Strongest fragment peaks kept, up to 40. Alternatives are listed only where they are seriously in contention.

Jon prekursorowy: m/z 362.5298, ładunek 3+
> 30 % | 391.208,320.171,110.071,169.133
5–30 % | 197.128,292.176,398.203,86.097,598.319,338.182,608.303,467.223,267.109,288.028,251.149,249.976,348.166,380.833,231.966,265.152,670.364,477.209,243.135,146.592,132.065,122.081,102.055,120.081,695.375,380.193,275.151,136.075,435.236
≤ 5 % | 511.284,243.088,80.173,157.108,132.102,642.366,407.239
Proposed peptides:
1) RYAPSLHEL | 0.99
Mods: none | Theoretical neutral mass: 1084.5665 Da | Bond coverage: 6 of 8 | Protein: T-cell activation inhibitor, mitochondrial (TCAIM, Q8N3R3) | Order not shown by the fragments: R1-Y2, H7-E8
Ions assigned: 132.102 y1; 398.203 y3; 511.284 y4; 598.319 y5; 695.375 y6; 320.171 b2; 391.208 b3; 243.135 y2-H2O; 380.193 y3-H2O; 670.364 b6-H2O; 292.176 a2; 251.149 int(LH); 267.109 int(HE); 338.182 int(SLH); 435.236 int(PSLH); 467.223 int(SLHE); 86.097 imm(L/I); 102.055 imm(E); 110.071 imm(H); 136.075 imm(Y)

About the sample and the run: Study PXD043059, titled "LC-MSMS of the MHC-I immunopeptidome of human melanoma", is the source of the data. Derived from Homo sapiens. Conditions of this sample: extract: MHC class I immunoprecipitated peptides. Protease treatment was omitted before the peptides were measured. These spectra were measured on orbitrap.